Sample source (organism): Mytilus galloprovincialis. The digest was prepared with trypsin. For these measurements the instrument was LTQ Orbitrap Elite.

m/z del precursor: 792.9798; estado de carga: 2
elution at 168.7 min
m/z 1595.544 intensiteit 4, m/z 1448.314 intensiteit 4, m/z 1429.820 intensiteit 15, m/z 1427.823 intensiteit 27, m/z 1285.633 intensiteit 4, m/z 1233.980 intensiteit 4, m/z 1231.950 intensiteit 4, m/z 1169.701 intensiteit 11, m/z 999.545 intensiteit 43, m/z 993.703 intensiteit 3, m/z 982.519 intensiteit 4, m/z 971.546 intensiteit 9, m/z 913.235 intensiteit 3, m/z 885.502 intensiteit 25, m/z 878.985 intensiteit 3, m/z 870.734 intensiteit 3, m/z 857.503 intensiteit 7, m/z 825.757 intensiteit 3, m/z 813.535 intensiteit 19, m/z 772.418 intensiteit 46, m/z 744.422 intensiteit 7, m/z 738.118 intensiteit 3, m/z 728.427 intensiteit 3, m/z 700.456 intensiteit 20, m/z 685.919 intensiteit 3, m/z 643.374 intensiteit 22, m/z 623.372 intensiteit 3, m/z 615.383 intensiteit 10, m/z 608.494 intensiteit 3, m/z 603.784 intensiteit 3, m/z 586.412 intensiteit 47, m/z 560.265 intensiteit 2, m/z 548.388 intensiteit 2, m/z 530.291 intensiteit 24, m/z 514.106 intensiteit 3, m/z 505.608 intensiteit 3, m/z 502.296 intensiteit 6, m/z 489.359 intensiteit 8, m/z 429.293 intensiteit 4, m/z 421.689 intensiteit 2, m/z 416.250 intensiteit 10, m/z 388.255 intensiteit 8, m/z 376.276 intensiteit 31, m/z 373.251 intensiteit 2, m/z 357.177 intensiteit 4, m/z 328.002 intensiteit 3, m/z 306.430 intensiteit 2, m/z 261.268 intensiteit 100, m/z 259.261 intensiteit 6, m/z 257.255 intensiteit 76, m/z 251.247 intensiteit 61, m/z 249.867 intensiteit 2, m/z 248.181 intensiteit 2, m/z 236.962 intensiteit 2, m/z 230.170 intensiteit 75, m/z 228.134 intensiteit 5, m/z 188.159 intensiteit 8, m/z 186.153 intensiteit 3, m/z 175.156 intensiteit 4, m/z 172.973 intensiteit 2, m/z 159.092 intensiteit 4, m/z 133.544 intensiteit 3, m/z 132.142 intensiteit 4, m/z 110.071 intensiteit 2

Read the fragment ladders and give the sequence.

Precursor: m/z 792.9798; charge: 2+; neutral mass: 1583.945 Da.

y series, C-terminal end first, starting from the mass of water plus a proton (19.018):
y1 376.276: +357.258 = K(+229.16)
y2 489.359: +113.083 = L/I
y3 586.412: +97.053 = P
y4 700.456: +114.044 = N
y5 813.535: +113.079 = L/I
y(n) 1169.701: +356.166 = an unread stretch
End of the y ladder to MH+: 415.25 = W with the terminal +229.16

The b-ion series, read from the N-terminus, with a start of 1.007 (one proton):
b1 416.250: +415.243 = W with the terminal +229.16
b2 530.291: +114.041 = N
b3 643.374: +113.083 = L/I
b4 772.418: +129.044 = E
b5 885.502: +113.084 = L/I
b6 999.545: +114.043 = N
How far from the last b ion to MH+ minus water? 567.40 = an unread stretch

Peptide matched to the spectrum: [+229.1629]-WNLELNPLK[+229.1629], computed mass 1583.944 Da. Telling L from I takes more than these masses.

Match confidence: 0.99
What each peak is:
159.092 W immonium
228.134 internal-NL
230.170 tag ion
357.177 internal-NLE
376.276 y1
388.255 a1
416.250 b1
489.359 y2
502.296 a2
530.291 b2
586.412 y3
615.383 a3
643.374 b3
700.456 y4
744.422 a4
772.418 b4
813.535 y5
857.503 a5
885.502 b5
971.546 a6
982.519 b6-NH3
999.545 b6
1169.701 y8